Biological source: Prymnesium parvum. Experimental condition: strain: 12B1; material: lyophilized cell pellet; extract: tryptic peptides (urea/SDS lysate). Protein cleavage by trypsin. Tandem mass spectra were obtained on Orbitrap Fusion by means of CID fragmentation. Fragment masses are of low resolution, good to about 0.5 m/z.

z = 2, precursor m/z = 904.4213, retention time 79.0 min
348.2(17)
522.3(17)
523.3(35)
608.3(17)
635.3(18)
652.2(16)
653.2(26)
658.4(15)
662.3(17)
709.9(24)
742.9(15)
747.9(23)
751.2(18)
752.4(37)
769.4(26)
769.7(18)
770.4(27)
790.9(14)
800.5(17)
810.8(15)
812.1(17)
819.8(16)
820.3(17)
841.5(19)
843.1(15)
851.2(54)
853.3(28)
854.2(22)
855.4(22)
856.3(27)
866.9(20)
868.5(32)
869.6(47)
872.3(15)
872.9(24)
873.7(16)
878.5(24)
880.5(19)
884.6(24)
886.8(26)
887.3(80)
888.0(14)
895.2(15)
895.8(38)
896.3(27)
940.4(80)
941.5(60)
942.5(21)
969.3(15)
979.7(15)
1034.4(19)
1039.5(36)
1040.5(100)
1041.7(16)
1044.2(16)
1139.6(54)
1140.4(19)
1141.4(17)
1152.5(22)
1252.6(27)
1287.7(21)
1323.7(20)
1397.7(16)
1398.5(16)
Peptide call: NAEGGGALVVSSEDFEAR
Confidence: 90%
Other contenders: n/a
PTMs: none
Formula: C75H118N22O30
Matched intensity: 24%
Cleavages seen: 5 of 17
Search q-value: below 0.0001
Source protein: Myosin motor domain-containing protein (AB1Y20_015654, A0AB34JYI2)
Protein positions: 959-976
Protein's organism: Prymnesium parvum
Observed mass: 1806.828 Da
Peaks accounted for:
522.3  y4
853.3  y7
940.4  y8
1039.5  y9
812.1  y16²⁺
769.4  b9
868.5  b10
653.2  b8-NH3
752.4  b9-NH3
895.8  prec-H2O²⁺
941.5  y8+i